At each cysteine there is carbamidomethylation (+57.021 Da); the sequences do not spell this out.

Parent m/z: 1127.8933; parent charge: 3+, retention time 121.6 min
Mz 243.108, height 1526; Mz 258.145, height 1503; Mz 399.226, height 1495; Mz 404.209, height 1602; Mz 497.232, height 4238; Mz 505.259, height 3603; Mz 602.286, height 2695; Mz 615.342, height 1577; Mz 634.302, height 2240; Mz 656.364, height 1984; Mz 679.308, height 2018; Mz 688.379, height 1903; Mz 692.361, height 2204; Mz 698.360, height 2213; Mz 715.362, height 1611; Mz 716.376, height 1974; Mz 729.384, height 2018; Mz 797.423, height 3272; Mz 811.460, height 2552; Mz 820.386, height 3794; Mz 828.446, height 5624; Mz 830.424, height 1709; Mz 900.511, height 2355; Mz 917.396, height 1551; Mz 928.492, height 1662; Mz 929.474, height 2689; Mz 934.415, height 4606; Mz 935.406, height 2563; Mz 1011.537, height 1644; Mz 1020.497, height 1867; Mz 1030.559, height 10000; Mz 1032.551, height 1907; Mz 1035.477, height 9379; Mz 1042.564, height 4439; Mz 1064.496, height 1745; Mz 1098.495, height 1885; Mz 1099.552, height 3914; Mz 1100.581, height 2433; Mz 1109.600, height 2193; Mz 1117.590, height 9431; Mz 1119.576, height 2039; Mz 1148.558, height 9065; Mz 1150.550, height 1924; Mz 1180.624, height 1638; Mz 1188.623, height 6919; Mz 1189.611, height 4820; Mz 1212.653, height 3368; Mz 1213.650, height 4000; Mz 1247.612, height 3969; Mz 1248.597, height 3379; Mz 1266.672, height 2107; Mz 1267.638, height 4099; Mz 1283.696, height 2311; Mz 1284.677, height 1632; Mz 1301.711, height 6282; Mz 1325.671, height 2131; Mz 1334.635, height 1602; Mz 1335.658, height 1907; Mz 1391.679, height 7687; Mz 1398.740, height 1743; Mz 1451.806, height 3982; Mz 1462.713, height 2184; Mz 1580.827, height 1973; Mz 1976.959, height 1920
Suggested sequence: EALPFGTVLTLAATGSEM(+15.99)NAGSVITNWETQEK (prob. 90%)
Elemental formula: C147H233N37O52S; Backbone bonds with an ion: 11 of 31; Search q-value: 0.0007; Order not shown by the fragments: E1-N19, Q30-K32
Peak labels:
| m/z | ion |
|---|---|
| 404.209 | y(3) |
| 505.259 | y(4) |
| 634.302 | y(5) |
| 820.386 | y(6) |
| 934.415 | y(7) |
| 1035.477 | y(8) |
| 1148.558 | y(9) |
| 1247.612 | y(10) |
| 1334.635 | y(11) |
| 1391.679 | y(12) |
| 1462.713 | y(13) |
| 258.145 | y(2)-H2O |
| 917.396 | y(7)-NH3 |
| 698.360 | b(7)-H2O |
| 797.423 | b(8)-H2O |
| 1011.537 | b(10)-H2O |
| 243.108 | internal NAG |

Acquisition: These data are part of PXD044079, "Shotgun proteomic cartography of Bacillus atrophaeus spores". The material is from Bacillus atrophaeus ATCC 9372. Recorded for this sample: strain: ATCC 9372; material: spores; extract: SDS-PAGE single band, trypsin digest. Enzyme used for proteolysis: trypsin. MS used: Q Exactive HF.